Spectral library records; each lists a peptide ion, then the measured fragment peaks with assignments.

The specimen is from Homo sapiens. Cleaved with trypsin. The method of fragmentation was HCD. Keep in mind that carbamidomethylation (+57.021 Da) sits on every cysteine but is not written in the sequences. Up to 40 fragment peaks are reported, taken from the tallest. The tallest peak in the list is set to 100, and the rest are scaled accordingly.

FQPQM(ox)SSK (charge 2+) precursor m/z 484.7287
```text
110.071 [7]
120.081 [100] F immonium
129.102 [31] y1-H2O
130.086 [15] y1-NH3
147.113 [30] y1
158.092 [6]
165.102 [57]
175.119 [50]
192.077 [6]
196.144 [6]
197.128 [7]
207.124 [8]
226.118 [17]
242.081 [13]
246.156 [8]
248.160 [8]
255.145 [20]
259.107 [16] b2-NH3
272.171 [8]
276.134 [20] b2
289.129 [6]
315.166 [7] y6-CH4SO++
347.165 [12] y6++
354.213 [6]
368.229 [14]
373.154 [9] internal PQM(ox)
379.169 [7]
404.214 [11] y4-CH4SO
406.189 [6]
462.212 [6]
466.314 [6]
467.297 [24]
468.213 [17] y4
504.241 [7]
575.279 [13]
596.270 [7] y5
611.316 [8]
629.325 [64] y6-CH4SO
693.323 [69] y6
838.393 [10]
```
Certainty: 99%

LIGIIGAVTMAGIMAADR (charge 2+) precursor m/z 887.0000
```text
120.081 [34]
129.103 [21]
130.087 [9]
136.077 [21]
147.113 [29]
171.113 [8] internal IG
173.129 [9] internal VT-CO
175.120 [34] y1
199.181 [36] a2
201.124 [19] internal VT
227.103 [19]
227.176 [30] b2
229.120 [8]
242.113 [10]
242.151 [24] internal IGA
260.196 [8]
284.198 [70] b3
331.108 [18]
333.106 [8]
369.287 [29] a4
397.283 [46] b4
402.143 [20]
404.147 [9]
470.335 [20]
733.367 [26] y7
804.412 [21] y8
935.445 [10] y9
963.533 [23]
964.532 [24]
999.598 [10]
1036.492 [50] y10
1063.596 [7]
1135.556 [40] y11
1136.574 [11]
1206.594 [19] y12
1263.625 [100] y13
1281.679 [8]
1282.691 [10]
1332.714 [9]
1376.715 [62] y14
```
Certainty: 99%